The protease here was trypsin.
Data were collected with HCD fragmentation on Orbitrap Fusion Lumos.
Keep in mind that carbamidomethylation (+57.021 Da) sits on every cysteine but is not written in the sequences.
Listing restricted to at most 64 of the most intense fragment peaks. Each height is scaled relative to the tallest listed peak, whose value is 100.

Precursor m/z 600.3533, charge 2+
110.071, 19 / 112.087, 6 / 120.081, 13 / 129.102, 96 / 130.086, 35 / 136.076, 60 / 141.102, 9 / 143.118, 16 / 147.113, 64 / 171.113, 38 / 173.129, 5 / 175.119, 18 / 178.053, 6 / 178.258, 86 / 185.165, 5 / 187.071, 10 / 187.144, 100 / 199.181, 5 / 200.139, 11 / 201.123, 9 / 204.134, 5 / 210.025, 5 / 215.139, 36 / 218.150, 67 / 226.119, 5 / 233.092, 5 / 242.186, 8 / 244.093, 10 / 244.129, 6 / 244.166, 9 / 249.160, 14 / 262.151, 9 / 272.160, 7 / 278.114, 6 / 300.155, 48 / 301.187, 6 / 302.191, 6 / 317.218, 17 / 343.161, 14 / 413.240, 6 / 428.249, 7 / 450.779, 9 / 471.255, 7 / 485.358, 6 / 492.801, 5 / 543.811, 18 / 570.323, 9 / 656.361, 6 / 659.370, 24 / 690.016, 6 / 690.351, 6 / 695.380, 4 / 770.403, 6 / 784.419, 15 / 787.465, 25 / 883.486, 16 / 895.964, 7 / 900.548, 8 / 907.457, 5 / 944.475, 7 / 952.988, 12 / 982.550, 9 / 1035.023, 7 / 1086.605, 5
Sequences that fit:
  LGELKDQVVAK - 0.99
Modifications: none
Formula: C53H94N14O17
Calculated mass: 1198.6921 Da
Matched intensity: 51%
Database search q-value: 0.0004
Neutral mass: 1198.692 Da
Residues whose order the peaks leave open: none
Ions assigned:
110.071, 19 (unassigned) / 112.087, 6 (unassigned) / 120.081, 13 (unassigned) / 129.102, 96 (y1-H2O) / 130.086, 35 (y1-NH3) / 136.076, 60 (unassigned) / 141.102, 9 (unassigned) / 143.118, 16 (a2) / 147.113, 64 (y1) / 171.113, 38 (b2) / 173.129, 5 (unassigned) / 175.119, 18 (unassigned) / 178.053, 6 (unassigned) / 178.258, 86 (unassigned) / 185.165, 5 (unassigned) / 187.071, 10 (unassigned) / 187.144, 100 (unassigned) / 199.181, 5 (unassigned) / 200.139, 11 (y2-H2O) / 201.123, 9 (y2-NH3) / 204.134, 5 (unassigned) / 210.025, 5 (unassigned) / 215.139, 36 (unassigned) / 218.150, 67 (y2) / 226.119, 5 (unassigned) / 233.092, 5 (unassigned) / 242.186, 8 (unassigned) / 244.093, 10 (unassigned) / 244.129, 6 (unassigned) / 244.166, 9 (unassigned) / 249.160, 14 (unassigned) / 262.151, 9 (unassigned) / 272.160, 7 (a3) / 278.114, 6 (unassigned) / 300.155, 48 (b3) / 301.187, 6 (unassigned) / 302.191, 6 (unassigned) / 317.218, 17 (y3) / 343.161, 14 (int DQV) / 413.240, 6 (b4) / 428.249, 7 (int GELK) / 450.779, 9 (y8^2) / 471.255, 7 (int KDQV) / 485.358, 6 (unassigned) / 492.801, 5 (unassigned) / 543.811, 18 (y10^2) / 570.323, 9 (unassigned) / 656.361, 6 (b6) / 659.370, 24 (y6) / 690.016, 6 (unassigned) / 690.351, 6 (unassigned) / 695.380, 4 (unassigned) / 770.403, 6 (unassigned) / 784.419, 15 (b7) / 787.465, 25 (y7) / 883.486, 16 (b8) / 895.964, 7 (unassigned) / 900.548, 8 (y8) / 907.457, 5 (unassigned) / 944.475, 7 (unassigned) / 952.988, 12 (unassigned) / 982.550, 9 (b9) / 1035.023, 7 (unassigned) / 1086.605, 5 (y10)